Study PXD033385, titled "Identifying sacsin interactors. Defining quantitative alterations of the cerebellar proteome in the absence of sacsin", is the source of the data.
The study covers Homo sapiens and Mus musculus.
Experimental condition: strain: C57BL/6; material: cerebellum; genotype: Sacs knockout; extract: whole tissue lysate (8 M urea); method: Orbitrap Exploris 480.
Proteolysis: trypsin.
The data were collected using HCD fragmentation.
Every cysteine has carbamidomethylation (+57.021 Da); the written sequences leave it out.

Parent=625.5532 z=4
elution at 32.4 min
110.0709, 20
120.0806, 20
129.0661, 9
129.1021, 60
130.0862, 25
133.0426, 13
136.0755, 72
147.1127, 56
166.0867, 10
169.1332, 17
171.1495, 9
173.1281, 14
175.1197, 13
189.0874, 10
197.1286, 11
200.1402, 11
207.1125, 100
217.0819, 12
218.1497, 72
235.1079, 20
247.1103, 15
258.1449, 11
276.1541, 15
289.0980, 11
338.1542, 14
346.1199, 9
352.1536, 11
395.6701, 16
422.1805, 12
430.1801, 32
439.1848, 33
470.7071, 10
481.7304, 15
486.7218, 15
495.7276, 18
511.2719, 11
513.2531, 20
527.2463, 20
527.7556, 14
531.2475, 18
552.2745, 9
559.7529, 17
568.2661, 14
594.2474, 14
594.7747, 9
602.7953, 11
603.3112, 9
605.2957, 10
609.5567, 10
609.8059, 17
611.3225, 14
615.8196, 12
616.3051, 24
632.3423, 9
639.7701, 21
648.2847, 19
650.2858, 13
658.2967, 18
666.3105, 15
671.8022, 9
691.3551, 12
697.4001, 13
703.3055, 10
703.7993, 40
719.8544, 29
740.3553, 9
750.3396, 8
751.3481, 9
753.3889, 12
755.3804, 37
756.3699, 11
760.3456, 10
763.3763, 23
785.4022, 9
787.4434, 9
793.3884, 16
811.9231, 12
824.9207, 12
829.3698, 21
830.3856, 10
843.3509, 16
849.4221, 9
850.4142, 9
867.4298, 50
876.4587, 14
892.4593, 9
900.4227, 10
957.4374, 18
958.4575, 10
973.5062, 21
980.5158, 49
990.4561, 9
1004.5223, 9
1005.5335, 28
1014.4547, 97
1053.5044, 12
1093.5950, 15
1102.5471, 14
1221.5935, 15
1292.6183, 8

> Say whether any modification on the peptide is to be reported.
Yes. Modification(s): oxidation on M1.

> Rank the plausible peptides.
1) M(ox)FDRHSSLAGCQIINYRTDAK, probability 0.99

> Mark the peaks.
ion	m/z
Imm-Y	136.0755
y2	218.1497
y1-H2O	129.1021
y1	147.1127
y7	867.4298
y8	980.5158
b12^2+	703.7993
y13^2+	755.3804
b7^2+	439.1848
b7-H2O^2+	430.1801
y12^2+	719.8544
y1-NH3	130.0862
b11^2+	639.7701
Imm-F	120.0806
b5^3+	235.1079
Imm-H	110.0709
b9^2+	531.2475
b8^2+	495.7276
b10^2+	559.7529
parent-CH4SO^4+ iso1	609.8059
b6^2+	395.6701
b8-H2O^2+	486.7218
y9	1093.5950
y10^2+	611.3225
Imm-C(cam)	133.0426
int TD	217.0819
y6	753.3889
y11^2+	691.3551
y14^2+	811.9231
b5^2+	352.1536
int CQ	289.0980
y2-H2O	200.1402
parent-CH4SO^4+	609.5567
y17-H2O^2+	958.4575
b13^2+	760.3456
int TD-CO	189.0874
b5	703.3055
int GCQ	346.1199
b13-H2O^2+	751.3481
b8	990.4561
y7-H2O	849.4221
y7-NH3	850.4142
int AG	129.0661

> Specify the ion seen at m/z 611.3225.
The peak at m/z 611.3225 comes from y10^2+, that is, the last 10 residues (QIINYRTDAK), charge 2+.

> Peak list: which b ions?
b5, b6, b7, b8, b9, b10, b11, b12 and b13.